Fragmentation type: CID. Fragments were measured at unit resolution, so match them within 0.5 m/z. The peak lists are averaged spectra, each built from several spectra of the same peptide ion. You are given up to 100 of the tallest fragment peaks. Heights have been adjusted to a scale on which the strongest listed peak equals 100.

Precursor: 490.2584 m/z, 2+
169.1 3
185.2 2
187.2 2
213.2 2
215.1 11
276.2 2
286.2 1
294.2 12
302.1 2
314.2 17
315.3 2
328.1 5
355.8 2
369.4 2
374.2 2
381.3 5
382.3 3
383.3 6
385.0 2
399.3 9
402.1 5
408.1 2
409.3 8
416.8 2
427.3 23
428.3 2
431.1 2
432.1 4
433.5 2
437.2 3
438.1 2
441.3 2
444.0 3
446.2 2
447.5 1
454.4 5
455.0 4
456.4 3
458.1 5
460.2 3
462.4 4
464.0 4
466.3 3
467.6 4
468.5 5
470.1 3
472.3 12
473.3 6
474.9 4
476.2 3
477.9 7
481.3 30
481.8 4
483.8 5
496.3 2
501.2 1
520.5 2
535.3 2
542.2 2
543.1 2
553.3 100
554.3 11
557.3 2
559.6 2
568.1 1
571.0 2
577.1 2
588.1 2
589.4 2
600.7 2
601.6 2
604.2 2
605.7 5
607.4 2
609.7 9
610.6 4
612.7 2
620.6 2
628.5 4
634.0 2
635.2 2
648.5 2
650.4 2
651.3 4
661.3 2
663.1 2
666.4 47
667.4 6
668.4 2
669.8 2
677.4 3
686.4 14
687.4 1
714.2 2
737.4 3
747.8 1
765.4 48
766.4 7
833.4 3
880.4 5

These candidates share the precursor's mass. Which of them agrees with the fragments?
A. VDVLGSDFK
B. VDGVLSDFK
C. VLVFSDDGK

Candidate A: VDVLGSDFK.

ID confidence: 99%
Fragment ions:
553.3 y5
765.4 y7
666.4 y6
481.3 precursor-H2O++
427.3 b4
314.2 b3
686.4 b7
294.2 y2
554.3 y5 M+1
215.1 b2
399.3 a4
409.3 y3 or b4-H2O
766.4 y7 M+1
667.4 y6 M+1
880.4 y8
833.4 b8
466.3 b5-H2O
187.2 a2
428.3 b4 M+1
535.3 y5-H2O
496.3 y4
687.4 b7 M+1